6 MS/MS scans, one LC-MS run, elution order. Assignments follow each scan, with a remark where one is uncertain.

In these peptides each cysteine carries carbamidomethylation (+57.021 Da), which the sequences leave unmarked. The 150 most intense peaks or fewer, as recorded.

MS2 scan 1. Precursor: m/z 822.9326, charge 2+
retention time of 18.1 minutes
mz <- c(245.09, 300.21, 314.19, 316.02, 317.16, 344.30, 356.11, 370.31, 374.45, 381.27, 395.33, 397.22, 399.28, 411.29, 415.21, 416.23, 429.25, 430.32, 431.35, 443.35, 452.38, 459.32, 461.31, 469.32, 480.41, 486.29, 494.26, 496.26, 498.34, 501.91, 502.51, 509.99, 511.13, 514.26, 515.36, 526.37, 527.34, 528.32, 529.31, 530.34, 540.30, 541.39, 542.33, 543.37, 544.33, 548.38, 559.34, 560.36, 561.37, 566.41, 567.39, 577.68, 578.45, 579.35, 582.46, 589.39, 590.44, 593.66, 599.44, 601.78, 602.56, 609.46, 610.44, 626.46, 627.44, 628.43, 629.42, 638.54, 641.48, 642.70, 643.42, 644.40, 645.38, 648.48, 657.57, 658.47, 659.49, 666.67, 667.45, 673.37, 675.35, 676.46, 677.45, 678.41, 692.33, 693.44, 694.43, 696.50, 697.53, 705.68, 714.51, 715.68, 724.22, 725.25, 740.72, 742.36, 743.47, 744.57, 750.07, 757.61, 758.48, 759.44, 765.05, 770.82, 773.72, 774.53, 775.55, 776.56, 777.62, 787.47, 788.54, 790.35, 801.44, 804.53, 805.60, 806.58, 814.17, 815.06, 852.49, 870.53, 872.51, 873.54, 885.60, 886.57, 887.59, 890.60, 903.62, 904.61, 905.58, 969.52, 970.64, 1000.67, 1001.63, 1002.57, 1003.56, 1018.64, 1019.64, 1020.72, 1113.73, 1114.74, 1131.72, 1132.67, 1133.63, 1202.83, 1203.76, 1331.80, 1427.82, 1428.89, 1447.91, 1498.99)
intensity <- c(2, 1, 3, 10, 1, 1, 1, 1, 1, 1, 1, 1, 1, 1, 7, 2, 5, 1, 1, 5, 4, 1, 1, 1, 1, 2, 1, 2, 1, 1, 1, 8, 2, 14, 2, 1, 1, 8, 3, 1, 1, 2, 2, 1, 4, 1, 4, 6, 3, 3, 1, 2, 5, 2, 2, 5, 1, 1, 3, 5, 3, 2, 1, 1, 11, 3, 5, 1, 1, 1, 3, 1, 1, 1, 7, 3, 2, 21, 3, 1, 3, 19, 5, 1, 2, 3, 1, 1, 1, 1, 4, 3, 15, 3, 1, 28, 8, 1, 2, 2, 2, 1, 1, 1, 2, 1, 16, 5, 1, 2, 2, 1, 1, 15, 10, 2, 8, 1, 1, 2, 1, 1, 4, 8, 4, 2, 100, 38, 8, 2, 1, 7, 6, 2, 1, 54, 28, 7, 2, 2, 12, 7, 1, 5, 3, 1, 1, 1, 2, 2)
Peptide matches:
1. VVDEAIN(deam)QVSSQRAK (prob. 0.99)
Peak identities: 314.19 = b3; 415.21 = a4; 443.35 = b4; 452.38 = y8(2+); 486.29 = a5; 509.99 = y9(2+); 514.26 = b5; 515.36 = b5 iso1; 566.41 = y10(2+); 589.39 = y5; 590.44 = y5 iso1; 599.44 = a6; 627.44 = b6; 628.43 = b6 iso1; 666.67 = y12(2+); 676.46 = y6; 677.45 = y6 iso1; 724.22 = y13(2+); 742.36 = b7; 743.47 = b7 iso1; 757.61 = y7-H2O; 775.55 = y7; 776.56 = y7 iso1; 814.17 = precursor-H2O(2+); 870.53 = b8; 885.60 = y8-H2O; 886.57 = y8-NH3; 887.59 = y8-NH3 iso1; 903.62 = y8; 904.61 = y8 iso1; 969.52 = b9; 970.64 = b9 iso1; 1000.67 = y9-H2O; 1018.64 = y9; 1019.64 = y9 iso1; 1131.72 = y10; 1132.67 = y10 iso1; 1202.83 = y11; 1203.76 = y11 iso1

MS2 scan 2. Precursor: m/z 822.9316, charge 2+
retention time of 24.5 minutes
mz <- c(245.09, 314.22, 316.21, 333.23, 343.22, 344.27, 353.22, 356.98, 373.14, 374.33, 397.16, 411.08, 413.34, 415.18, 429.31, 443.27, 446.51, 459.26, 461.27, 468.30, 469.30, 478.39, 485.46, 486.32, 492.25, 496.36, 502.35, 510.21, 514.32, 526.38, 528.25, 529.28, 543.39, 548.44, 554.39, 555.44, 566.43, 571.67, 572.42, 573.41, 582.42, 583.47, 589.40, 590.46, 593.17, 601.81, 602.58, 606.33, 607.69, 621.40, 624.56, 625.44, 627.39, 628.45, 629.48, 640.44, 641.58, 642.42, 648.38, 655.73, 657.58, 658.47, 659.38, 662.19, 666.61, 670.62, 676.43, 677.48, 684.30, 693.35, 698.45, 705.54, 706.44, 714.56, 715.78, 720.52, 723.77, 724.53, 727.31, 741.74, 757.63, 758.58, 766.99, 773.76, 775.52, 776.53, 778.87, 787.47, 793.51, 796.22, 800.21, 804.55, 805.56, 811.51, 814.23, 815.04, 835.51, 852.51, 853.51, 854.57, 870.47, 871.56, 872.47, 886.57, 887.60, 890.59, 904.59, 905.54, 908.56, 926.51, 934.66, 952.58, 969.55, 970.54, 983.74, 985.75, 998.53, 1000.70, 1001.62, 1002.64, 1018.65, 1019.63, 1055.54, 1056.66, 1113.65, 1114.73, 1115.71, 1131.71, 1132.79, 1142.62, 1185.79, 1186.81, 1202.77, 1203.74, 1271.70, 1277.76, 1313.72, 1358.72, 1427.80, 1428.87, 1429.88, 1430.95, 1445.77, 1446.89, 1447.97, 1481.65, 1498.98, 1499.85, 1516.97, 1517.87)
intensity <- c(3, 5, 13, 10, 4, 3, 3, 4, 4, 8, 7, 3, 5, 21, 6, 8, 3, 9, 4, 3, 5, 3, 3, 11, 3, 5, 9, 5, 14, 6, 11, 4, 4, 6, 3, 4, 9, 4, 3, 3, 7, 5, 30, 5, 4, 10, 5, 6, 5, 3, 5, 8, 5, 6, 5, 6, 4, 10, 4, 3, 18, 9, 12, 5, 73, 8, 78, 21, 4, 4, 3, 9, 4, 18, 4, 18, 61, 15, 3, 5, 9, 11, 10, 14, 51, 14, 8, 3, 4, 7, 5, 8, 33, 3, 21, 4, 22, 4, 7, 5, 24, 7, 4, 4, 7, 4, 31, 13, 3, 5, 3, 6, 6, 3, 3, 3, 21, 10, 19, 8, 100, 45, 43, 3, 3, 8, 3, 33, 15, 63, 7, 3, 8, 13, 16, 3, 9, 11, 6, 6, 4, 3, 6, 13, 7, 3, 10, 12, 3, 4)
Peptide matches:
1. VVDEAINQ(deam)VSSQRAK (prob. 0.98)
Peak identities: 314.22 = b3; 374.33 = y3; 443.27 = b4; 486.32 = a5; 496.36 = b5-H2O; 502.35 = y4; 514.32 = b5; 566.43 = y10(2+); 589.40 = y5; 590.46 = y5 iso1; 601.81 = y11(2+); 627.39 = b6; 657.58 = y12-H2O(2+); 659.38 = y6-NH3; 666.61 = y12(2+); 676.43 = y6; 677.48 = y6 iso1; 714.56 = b13(2+); 723.77 = y13(2+); 758.58 = y7-NH3; 773.76 = y14(2+); 775.52 = y7; 776.53 = y7 iso1; 814.23 = precursor-H2O(2+); 852.51 = b8-H2O; 853.51 = b8-NH3; 854.57 = b8-NH3 iso1; 870.47 = b8; 871.56 = b8 iso1; 886.57 = y8-H2O; 904.59 = y8; 905.54 = y8 iso1; 952.58 = b9-NH3; 969.55 = b9; 970.54 = b9 iso1; 1001.62 = y9-NH3; 1002.64 = y9-NH3 iso1; 1018.65 = y9; 1019.63 = y9 iso1; 1113.65 = y10-H2O; 1114.73 = y10-NH3; 1131.71 = y10; 1132.79 = y10 iso1; 1202.77 = y11; 1271.70 = b12; 1313.72 = y12-H2O; 1427.80 = b13; 1446.89 = y13; 1447.97 = y13 iso1

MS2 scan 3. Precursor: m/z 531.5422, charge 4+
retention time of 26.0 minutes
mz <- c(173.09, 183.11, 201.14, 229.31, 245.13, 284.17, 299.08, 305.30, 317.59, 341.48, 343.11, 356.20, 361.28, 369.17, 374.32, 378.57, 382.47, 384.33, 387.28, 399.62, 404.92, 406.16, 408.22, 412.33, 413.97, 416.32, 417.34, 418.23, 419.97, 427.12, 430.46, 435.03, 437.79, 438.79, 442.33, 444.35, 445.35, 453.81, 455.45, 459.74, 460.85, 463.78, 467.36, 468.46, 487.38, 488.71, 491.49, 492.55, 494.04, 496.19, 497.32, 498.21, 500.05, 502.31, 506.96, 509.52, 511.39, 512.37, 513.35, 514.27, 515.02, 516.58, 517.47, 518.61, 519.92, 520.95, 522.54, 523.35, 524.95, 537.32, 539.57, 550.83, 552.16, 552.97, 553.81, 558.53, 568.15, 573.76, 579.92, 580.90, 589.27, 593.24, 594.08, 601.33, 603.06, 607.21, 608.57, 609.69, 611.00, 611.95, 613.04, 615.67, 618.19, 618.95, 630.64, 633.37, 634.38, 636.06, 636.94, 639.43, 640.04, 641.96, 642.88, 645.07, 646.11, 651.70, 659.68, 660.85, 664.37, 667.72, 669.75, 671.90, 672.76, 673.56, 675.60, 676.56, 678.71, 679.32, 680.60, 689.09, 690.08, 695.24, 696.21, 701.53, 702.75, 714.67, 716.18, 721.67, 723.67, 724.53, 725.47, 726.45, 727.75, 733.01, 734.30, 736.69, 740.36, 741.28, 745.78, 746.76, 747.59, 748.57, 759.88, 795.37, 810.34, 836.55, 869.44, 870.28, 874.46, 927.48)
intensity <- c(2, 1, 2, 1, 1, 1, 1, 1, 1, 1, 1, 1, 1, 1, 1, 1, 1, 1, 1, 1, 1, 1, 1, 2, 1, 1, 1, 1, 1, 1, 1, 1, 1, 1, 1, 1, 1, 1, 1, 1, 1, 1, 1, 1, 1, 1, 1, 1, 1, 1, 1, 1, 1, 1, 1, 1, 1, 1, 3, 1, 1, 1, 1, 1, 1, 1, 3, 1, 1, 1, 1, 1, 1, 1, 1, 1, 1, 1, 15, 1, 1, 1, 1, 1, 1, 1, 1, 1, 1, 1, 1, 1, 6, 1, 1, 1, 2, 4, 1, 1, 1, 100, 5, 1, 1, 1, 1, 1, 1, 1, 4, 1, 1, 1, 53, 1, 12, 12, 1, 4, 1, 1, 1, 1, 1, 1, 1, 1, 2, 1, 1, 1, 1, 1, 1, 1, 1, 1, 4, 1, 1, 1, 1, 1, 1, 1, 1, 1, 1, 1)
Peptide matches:
1. VTADSGIHARPATVLVQ(deam)TASK (prob. 0.75)
2. VTADSGIHAR(cit)PATVLVQTASK (prob. 0.10)
Peak identities (first sequence): 201.14 = b2; 513.35 = b6-H2O; 514.27 = b6-H2O iso1; 579.92 = b12-H2O(2+) or y17(3+); 618.19 = y18(3+); 634.38 = y6; 641.96 = y19(3+); 675.60 = y20(3+); 689.09 = b14(2+); 745.78 = b15(2+)

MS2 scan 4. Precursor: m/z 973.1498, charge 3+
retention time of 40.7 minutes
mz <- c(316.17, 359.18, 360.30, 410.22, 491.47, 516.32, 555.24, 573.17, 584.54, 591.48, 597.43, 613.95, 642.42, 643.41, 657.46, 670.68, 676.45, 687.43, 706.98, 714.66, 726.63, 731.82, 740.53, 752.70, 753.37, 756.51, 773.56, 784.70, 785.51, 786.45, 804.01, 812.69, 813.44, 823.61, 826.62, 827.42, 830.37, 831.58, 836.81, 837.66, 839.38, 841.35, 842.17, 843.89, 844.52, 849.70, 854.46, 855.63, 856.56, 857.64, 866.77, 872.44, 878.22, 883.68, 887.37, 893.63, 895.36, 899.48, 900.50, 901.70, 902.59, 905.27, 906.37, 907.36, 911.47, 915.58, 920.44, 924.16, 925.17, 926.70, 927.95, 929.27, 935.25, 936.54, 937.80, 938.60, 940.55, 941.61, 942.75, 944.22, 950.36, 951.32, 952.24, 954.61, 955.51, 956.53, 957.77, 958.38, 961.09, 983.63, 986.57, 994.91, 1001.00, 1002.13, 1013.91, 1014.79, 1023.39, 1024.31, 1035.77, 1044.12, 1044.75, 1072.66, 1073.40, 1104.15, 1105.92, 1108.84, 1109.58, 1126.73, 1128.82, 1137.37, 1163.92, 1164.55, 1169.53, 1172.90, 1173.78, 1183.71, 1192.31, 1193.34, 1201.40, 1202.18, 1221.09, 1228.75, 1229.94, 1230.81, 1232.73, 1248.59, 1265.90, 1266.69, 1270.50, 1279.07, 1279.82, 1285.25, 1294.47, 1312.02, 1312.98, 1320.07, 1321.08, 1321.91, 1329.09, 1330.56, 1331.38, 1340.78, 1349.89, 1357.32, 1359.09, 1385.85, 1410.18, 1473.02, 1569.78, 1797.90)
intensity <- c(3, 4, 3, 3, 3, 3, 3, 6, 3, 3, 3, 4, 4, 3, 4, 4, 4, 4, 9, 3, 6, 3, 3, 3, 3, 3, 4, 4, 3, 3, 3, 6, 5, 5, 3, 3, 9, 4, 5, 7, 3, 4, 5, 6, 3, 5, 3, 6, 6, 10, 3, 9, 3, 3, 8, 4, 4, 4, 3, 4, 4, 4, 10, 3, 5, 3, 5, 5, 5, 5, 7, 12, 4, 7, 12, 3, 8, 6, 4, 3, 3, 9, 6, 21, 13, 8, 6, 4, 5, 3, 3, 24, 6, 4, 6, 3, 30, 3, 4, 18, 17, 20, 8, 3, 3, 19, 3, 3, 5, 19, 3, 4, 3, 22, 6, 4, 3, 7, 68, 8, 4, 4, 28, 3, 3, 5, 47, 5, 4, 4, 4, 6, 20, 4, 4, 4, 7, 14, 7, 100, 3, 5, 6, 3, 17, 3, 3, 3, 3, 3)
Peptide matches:
1. SLEEGQEVSFEIVEGNRGPQASN(deam)VVKL at M+1 (prob. 0.30)
2. SLEEGQ(deam)EVSFEIVEGNRGPQASN(deam)VVKL (prob. 0.20)
Peak identities (first sequence): 359.18 = y3; 516.32 = b5; 872.44 = b8; 906.37 = y17(2+) or y25(3+); 929.27 = b26(3+); 1023.39 = y19(2+); 1072.66 = y20(2+); 1137.37 = y21(2+); 1172.90 = b22(2+); 1201.40 = y22(2+); 1229.94 = y23(2+) or b23(2+); 1294.47 = y24(2+); 1330.56 = b12-H2O; 1331.38 = b12-H2O iso1; 1340.78 = y13; 1359.09 = y25(2+)

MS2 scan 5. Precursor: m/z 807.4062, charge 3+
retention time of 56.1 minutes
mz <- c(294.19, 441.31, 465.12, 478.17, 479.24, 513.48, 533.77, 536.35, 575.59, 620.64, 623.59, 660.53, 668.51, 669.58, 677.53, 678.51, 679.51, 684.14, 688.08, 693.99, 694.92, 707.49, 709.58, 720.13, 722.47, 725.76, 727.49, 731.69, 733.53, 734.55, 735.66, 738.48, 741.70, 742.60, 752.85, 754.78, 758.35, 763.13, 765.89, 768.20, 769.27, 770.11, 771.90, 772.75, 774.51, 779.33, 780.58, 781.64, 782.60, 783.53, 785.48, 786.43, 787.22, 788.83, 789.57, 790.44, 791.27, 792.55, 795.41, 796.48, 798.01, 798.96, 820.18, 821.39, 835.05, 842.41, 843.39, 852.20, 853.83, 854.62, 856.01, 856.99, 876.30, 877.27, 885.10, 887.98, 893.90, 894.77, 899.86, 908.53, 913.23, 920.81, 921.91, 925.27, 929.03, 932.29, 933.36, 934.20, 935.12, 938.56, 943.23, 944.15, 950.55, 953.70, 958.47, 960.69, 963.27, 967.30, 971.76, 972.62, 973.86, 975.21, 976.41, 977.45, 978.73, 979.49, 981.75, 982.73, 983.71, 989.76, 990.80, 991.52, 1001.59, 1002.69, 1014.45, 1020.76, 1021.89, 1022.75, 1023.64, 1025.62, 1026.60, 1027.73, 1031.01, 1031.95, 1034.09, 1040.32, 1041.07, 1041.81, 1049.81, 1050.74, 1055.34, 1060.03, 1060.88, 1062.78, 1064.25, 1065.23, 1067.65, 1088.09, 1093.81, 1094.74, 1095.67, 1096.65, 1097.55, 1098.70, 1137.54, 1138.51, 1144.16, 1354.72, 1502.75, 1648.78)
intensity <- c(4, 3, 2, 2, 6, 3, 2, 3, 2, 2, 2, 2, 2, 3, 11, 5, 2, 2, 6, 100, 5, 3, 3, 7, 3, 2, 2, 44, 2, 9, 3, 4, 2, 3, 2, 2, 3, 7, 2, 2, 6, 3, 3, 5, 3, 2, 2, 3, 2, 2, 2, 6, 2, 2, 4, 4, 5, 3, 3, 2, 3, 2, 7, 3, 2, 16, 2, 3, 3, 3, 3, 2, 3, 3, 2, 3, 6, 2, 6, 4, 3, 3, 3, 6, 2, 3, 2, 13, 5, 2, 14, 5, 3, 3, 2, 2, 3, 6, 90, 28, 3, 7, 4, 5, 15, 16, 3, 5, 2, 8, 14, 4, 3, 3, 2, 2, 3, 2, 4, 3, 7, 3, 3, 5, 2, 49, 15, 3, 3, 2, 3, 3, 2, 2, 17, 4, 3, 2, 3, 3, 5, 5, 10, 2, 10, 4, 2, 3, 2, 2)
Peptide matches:
1. N(deam)IIHGSDSLESAEREINIFFK (prob. 0.55)
2. NIIHGSDSLESAEREIN(deam)IFFK (prob. 0.40)
Peak identities (first sequence): 294.19 = y2; 441.31 = y3; 479.24 = b4; 677.53 = y11(2+); 693.99 = y18(3+); 731.69 = y19(3+); 738.48 = b7; 842.41 = y14(2+); 934.20 = b17(2+) or y16-H2O(2+); 943.23 = y16(2+); 971.76 = y17(2+); 990.80 = b18(2+); 1040.32 = y18(2+); 1064.25 = b19(2+); 1137.54 = b20(2+); 1354.72 = b13

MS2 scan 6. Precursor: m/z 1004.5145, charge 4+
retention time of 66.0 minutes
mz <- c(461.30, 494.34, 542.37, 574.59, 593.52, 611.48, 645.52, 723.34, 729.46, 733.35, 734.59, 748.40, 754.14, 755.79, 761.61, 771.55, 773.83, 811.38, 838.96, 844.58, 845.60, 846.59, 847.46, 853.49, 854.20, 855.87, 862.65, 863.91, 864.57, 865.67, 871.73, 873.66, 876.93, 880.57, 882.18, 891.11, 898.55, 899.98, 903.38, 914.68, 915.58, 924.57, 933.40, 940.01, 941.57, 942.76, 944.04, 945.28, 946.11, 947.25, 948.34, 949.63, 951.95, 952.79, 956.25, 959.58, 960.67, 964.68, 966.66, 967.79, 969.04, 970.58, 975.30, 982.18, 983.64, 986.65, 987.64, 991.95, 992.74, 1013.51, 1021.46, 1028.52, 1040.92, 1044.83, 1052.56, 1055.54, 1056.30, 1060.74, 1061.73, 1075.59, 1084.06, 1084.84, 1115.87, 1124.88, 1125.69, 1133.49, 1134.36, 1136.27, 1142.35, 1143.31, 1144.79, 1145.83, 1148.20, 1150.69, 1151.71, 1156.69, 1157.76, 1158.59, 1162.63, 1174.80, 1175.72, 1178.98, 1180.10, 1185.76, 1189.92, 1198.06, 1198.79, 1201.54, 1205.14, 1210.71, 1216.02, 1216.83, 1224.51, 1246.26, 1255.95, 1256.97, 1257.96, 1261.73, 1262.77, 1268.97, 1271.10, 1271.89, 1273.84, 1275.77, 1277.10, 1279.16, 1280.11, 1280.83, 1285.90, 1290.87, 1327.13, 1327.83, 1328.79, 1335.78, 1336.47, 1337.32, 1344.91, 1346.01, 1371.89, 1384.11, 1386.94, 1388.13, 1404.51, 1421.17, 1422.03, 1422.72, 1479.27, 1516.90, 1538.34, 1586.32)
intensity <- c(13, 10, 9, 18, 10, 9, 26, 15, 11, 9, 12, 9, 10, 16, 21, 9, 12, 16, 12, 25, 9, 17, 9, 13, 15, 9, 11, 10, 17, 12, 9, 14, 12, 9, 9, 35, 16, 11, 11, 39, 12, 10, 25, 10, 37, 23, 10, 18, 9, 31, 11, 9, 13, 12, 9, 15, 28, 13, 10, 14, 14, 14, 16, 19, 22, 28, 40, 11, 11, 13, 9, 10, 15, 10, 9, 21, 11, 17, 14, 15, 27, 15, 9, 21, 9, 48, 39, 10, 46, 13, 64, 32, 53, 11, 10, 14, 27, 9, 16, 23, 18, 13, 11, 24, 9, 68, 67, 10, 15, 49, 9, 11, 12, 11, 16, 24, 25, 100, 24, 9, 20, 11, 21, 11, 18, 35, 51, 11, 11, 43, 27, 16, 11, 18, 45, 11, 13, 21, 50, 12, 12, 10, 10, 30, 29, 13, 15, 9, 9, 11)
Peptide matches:
1. VIGVGGGGNNAVNRMIENEVQGVEYIAVNTDAQALNLSK at M+1 (prob. 0.50)
2. VIGVGGGGNNAVNRMIENEVQ(deam)GVEYIAVNTDAQALNLSK (prob. 0.15)
3. VIGVGGGGNNAVN(deam)RMIENEVQGVEYIAVNTDAQALNLSK (prob. 0.05)
4. VIGVGGGGNNAVNR(cit)MIENEVQGVEYIAVNTDAQALNLSK (prob. 0.05)
Peak identities (first sequence): 461.30 = y4; 645.52 = y6; 844.58 = y8; 845.60 = y8 iso1; 941.57 = b19(2+); 959.58 = y9; 1133.49 = b23(2+); 1198.06 = b24(2+); 1279.16 = b25(2+); 1335.78 = b26(2+)

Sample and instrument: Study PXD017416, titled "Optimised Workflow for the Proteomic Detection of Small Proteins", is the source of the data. Organism: Bacillus subtilis subsp. subtilis str. 168. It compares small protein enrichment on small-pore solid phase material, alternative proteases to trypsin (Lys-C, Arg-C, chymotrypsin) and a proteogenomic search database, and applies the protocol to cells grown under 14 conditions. Recorded for this sample: strain: 168 trp+; material: cells (intracellular proteins); extract: Lys-C digest; method: LTQ Orbitrap Elite, CID. Proteolysis: trypsin. Fragmentation by CID. Low-resolution MS/MS; allow 0.5 m/z on fragment masses.